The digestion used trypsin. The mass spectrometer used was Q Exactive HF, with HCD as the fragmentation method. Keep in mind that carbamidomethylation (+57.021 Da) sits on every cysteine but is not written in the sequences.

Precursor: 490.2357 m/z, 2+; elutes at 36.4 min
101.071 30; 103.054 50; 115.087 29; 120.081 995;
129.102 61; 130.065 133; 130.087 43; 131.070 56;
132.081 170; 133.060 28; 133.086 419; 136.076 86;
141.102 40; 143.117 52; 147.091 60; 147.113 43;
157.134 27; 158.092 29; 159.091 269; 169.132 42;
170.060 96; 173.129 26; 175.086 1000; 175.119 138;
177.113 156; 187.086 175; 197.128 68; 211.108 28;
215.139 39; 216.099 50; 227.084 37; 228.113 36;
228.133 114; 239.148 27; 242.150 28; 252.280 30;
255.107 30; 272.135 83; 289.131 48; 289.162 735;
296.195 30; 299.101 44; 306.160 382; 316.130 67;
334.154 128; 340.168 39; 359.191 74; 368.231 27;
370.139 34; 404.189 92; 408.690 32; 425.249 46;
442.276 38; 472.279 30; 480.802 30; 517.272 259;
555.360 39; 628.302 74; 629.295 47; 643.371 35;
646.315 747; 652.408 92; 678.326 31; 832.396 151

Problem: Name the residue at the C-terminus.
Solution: R = arginine.

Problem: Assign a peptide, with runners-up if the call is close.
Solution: FWEIDNR (99%)

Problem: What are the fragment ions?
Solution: 175.119 (y1), 289.162 (y2), 404.189 (y3), 517.272 (y4), 646.315 (y5), 832.396 (y6), 334.154 (b2), 158.092 (y1-NH3), 272.135 (y2-NH3), 628.302 (y5-H2O), 306.160 (a2), 316.130 (int(WE)), 120.081 (imm. F), 159.091 (imm. W)

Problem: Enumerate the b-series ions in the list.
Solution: b2.

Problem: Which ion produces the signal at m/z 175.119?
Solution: Identity of m/z 175.119: y1 - the last residue (R), charge 1+.

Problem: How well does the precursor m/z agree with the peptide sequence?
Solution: Calculated m/z: 490.2352; error: +0.9 ppm.